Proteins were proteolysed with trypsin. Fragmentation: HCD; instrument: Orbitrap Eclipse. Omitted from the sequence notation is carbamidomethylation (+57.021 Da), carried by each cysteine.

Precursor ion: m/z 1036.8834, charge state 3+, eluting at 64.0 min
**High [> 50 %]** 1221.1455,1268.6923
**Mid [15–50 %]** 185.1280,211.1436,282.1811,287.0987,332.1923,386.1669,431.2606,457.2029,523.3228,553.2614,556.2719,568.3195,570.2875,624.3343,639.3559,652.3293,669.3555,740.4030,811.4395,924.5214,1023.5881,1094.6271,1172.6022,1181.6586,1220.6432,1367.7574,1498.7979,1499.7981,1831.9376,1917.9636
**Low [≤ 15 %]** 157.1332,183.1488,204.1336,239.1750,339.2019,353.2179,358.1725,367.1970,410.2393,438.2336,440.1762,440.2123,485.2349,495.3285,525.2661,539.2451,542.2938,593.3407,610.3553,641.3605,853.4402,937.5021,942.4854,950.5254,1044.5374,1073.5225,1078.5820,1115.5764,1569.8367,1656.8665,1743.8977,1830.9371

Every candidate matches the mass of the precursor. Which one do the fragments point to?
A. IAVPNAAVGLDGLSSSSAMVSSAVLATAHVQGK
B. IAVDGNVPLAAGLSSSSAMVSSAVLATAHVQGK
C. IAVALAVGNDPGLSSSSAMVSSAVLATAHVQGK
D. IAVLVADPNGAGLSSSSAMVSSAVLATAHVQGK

(B)

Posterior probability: 99%
Matched peaks:
mz,ion
204.1336,y2
332.1923,y3
431.2606,y4
568.3195,y5
639.3559,y6
740.4030,y7
811.4395,y8
924.5214,y9
1023.5881,y10
1094.6271,y11
1181.6586,y12
1268.6923,y13
1367.7574,y14
1498.7979,y15
1569.8367,y16
1656.8665,y17
1743.8977,y18
1830.9371,y19
1917.9636,y20
1044.5374,y22^2
1115.5764,y24^2
1220.6432,y26^2
942.4854,y30^3
185.1280,b2
570.2875,b6
669.3555,b7
950.5254,b10
1078.5820,b12
438.2336,b5-H2O
553.2614,b6-NH3
652.3293,b7-NH3
157.1332,a2
542.2938,a6
641.3605,a7
183.1488,int PL-CO
211.1436,int PL
282.1811,int PLA
287.0987,int DGN
353.2179,int PLAA
386.1669,int VDGN
410.2393,int PLAAG
523.3228,int PLAAGL
1221.1455,y26^2 iso1
1499.7981,y15 iso1
1831.9376,y19 iso1